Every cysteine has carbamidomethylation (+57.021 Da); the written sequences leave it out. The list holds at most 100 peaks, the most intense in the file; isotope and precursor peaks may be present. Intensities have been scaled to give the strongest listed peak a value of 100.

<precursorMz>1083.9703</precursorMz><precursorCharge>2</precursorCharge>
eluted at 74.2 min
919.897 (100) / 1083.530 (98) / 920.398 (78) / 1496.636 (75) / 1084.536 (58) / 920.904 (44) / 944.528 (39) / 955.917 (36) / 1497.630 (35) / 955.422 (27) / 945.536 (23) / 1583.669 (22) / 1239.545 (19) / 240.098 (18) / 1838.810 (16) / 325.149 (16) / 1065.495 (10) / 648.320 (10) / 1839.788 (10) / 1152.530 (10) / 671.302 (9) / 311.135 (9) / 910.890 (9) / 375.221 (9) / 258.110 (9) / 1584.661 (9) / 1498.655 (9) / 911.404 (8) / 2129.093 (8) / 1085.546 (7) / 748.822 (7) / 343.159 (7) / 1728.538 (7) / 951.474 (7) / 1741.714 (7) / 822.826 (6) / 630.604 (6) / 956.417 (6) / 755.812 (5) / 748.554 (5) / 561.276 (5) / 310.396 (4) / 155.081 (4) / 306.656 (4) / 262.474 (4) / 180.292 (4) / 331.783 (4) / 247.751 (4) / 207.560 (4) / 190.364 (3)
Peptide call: EQAPGTSPCSSGSSWSADLDK
Certainty: very high
Runners-up: none
Modified residues: only the fixed ones
Chemical formula: C88H135N25O37S
Calculated monoisotopic mass: 2165.9171 Da
Precursor error: +4.1 ppm
Intensity explained: 63%
Protein's organism: Mus musculus
Neutral mass: 2165.926 Da
Annotation:
| m/z | ion |
|---|---|
| 375.221 | y3 |
| 648.320 | y6 |
| 1065.495 | y10 |
| 1152.530 | y11 |
| 1239.545 | y12 |
| 1496.636 | y14 |
| 748.822 | y14++ |
| 1583.669 | y15 |
| 1741.714 | y17 |
| 1838.810 | y18 |
| 919.897 | y18++ |
| 955.422 | y19++ |
| 258.110 | b2 |
| 671.302 | b7 |
| 910.890 | y18-H2O++ |
| 911.404 | y18-NH3++ |
| 240.098 | b2-H2O |
| 311.135 | b3-H2O |
| 155.081 | internal PG |
| 920.398 | y18++ isotope |
| 920.904 | y18++ 2nd isotope |
| 955.917 | y19++ isotope |
| 956.417 | y19++ 2nd isotope |
| 1497.630 | y14 isotope |
| 1584.661 | y15 isotope |

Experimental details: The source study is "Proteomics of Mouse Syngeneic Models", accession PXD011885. Species sampled: Mus musculus. The sample: strain: LLCsr; tumor type: lung cancer; extract: membrane-enriched fraction. Proteolysis was carried out with trypsin. The mass spectrometer used was Q Exactive, with HCD as the fragmentation method.